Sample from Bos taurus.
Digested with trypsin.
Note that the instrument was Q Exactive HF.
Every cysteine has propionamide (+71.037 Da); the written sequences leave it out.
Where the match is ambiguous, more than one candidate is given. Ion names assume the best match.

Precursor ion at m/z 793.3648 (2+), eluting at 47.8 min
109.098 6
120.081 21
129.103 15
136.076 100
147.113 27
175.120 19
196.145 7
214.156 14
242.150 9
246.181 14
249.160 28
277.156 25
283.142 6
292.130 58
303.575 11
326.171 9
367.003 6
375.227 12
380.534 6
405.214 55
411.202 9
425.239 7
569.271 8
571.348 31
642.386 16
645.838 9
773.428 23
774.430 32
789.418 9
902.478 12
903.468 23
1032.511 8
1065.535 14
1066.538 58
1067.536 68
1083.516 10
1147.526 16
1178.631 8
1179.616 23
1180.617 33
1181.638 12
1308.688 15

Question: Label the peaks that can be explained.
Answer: {"Imm-Y": 136.076, "b(3)": 292.130, "y(5)": 571.348, "y(1)": 147.113, "Imm-F": 120.081, "y(6)": 642.386, "y(10)": 1147.526, "y(1)-H2O": 129.103, "y(2)": 246.181, "y(3)": 375.227, "internal PVE": 326.171, "y(7)": 789.418, "y(9)": 1032.511, "internal PVEV": 425.239}

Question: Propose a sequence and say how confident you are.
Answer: AGYFDNEM(+15.99)APVEVK (99%)

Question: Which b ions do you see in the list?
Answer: b3.

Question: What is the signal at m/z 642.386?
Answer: The ion observed at m/z 642.386 is y(6). It represents the last 6 residues (APVEVK), charge 1+.

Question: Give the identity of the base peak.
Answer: The peak at m/z 136.076 is the ion Imm-Y, which here means the immonium ion of tyrosine.

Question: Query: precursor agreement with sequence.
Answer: +1.3 ppm, based on a calculated m/z of 793.3638.